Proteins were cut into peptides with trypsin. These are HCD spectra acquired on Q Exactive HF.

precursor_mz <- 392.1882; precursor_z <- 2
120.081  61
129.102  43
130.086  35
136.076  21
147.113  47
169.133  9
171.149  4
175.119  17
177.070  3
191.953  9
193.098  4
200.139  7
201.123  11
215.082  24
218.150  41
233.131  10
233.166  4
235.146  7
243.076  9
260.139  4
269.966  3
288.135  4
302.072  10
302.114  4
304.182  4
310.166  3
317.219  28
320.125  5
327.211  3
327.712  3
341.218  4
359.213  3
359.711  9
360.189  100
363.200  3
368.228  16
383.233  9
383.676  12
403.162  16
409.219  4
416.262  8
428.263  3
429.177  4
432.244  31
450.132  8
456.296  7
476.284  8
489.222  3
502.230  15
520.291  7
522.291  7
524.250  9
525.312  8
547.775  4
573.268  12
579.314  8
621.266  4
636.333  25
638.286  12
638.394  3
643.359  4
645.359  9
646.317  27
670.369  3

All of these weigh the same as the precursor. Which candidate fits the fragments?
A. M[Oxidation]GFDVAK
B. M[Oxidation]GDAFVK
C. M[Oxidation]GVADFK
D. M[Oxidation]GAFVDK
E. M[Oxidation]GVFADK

Final answer: A, M[Oxidation]GFDVAK.

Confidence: 0.99
Identified fragments: 120.081: imm F; 129.102: y1-H2O; 130.086: y1-NH3; 147.113: y1; 177.070: a2; 200.139: y2-H2O; 201.123: y2-NH3; 218.150: y2; 288.135: b3-CH4SO; 317.219: y3; 320.125: int(GFD); 360.189: parent-CH4SO^2+; 383.676: parent-NH3^2+; 403.162: b4-CH4SO; 432.244: y4; 502.230: b5-CH4SO; 573.268: b6-CH4SO; 579.314: y5; 636.333: y6